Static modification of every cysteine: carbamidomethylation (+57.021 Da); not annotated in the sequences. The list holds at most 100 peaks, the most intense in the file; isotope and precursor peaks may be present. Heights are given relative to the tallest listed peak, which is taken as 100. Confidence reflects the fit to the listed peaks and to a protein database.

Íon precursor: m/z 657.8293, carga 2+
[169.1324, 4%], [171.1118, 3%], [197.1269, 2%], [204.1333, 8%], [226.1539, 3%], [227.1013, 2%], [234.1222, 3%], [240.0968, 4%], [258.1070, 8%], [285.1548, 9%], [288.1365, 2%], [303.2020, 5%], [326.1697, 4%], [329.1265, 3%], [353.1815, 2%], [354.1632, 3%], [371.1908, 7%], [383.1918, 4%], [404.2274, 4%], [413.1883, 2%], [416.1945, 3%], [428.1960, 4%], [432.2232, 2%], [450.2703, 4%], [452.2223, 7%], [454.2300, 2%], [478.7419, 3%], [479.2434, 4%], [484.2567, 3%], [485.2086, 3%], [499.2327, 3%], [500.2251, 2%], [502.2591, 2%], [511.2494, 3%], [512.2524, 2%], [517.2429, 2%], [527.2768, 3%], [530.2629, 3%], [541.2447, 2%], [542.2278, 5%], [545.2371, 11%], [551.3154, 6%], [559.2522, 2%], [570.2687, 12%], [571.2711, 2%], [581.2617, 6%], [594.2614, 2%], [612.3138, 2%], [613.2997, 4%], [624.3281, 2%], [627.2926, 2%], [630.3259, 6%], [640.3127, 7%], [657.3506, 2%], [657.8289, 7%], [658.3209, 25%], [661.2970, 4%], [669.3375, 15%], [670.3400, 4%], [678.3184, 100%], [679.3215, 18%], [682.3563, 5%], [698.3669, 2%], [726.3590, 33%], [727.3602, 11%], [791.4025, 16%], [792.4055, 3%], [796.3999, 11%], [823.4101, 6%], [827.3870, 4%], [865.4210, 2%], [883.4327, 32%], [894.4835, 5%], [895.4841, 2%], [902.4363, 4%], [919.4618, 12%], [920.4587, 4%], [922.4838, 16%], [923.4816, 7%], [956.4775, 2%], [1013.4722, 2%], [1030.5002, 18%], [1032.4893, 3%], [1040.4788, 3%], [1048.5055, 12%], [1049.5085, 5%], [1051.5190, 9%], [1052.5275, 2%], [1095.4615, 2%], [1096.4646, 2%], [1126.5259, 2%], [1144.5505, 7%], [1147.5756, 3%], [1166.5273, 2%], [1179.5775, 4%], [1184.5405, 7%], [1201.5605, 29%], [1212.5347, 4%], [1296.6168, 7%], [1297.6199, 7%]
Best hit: IGNFSNMTFVGK (prob. 0.99)
Mods: none
Formula: C59H91N15O17S
Monoisotopic mass: 1313.6438 Da
Error: +0.2 ppm
Explained intensity: 23%
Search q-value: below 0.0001
From protein: Cilia- and flagella-associated protein 43 (g.43880, A0A1B6EQW2)
Location: 18-29
Measured neutral mass: 1313.644 Da
Peaks accounted for: b2 (171.1118) | y2 (204.1333) | b3 (285.1548) | y3 (303.2020) | a4 (404.2274) | b4 (432.2232) | y4 (450.2703) | y5 (551.3154) | precursor^2+ (657.8289) | y6 (682.3563) | y7 (796.3999) | y8-18 (865.4210) | y8 (883.4327) | y9-17 (1013.4722) | y9 (1030.5002) | y10-18 (1126.5259) | y10 (1144.5505) | y11-17 (1184.5405) | y11 (1201.5605)
Apparently also in the isolation window: CPAVAAVGPVEQLPEYNR (3+), giving b3 (329.1265) | b4 (428.1960) | y3 (452.2223) | b5 (499.2327) | b6 (570.2687) | y4 (581.2617) | b7 (669.3375) | y5 (678.3184) | b8 (726.3590) | y6 (791.4025) | b9 (823.4101) | y7 (919.4618) | b10 (922.4838) | y8 (1048.5055) | b11 (1051.5190) | y9 (1147.5756) | b12 (1179.5775)

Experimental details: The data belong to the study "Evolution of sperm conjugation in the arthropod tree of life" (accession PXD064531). Conditions of this sample: organism: Cuerna striata; material: spermatostyles (pooled from several males); extract: SDS-PAGE gel slice, in-gel tryptic digest; fraction: gel slice 2. Enzyme used for proteolysis: trypsin. Acquisition was done on Orbitrap Fusion Lumos.